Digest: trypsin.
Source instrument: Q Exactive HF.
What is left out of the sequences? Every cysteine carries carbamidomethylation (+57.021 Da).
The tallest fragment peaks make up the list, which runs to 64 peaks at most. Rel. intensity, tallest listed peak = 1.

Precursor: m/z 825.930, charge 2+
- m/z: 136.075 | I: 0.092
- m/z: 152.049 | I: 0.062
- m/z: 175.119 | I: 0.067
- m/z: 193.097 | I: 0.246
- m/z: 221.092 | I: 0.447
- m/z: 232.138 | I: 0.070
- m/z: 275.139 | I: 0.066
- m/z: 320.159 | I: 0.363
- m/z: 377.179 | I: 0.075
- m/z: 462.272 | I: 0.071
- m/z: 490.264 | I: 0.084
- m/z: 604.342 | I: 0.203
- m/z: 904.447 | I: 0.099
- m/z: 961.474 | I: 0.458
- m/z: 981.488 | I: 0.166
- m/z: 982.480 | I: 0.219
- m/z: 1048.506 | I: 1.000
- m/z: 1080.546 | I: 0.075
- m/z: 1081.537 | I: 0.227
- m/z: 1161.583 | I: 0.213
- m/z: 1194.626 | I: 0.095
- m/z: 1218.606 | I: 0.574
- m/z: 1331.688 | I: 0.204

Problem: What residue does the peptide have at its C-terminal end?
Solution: Arginine [R].

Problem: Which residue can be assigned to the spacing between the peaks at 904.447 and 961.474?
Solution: Difference 57.027, in line with glycine (G) (residue mass 57.021).

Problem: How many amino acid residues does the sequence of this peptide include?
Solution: Residue count: 17.

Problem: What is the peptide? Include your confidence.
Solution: GYVLGISGGQDSTLAGR (99%)

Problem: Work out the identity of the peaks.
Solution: 175.119 -> y1; 232.138 -> y2; 604.342 -> y6; 904.447 -> y9; 961.474 -> y10; 1048.506 -> y11; 1161.583 -> y12; 1218.606 -> y13; 1331.688 -> y14; 221.092 -> b2; 320.159 -> b3; 490.264 -> b5; 193.097 -> a2; 462.272 -> a5; 136.075 -> imm(Y)